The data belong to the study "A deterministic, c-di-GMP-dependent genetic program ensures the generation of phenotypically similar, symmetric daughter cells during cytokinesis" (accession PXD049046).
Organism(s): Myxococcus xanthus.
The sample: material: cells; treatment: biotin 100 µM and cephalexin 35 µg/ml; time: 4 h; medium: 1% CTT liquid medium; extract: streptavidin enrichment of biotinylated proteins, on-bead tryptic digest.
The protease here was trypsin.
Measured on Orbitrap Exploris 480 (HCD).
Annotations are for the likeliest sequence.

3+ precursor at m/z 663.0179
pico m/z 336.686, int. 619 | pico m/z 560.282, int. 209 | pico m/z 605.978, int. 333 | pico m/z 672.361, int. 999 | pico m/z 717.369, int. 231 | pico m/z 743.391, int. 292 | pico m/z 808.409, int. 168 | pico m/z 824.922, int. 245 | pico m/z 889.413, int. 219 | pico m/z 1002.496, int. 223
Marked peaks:
- 672.361: y6
- 743.391: y7
- 889.413: b8
- 1002.496: b9
Rank 1: VLEAFEEALELAPSALER
Confidence: 60%
Alternatives: anything else - 40%
Measured neutral mass: 1986.032 Da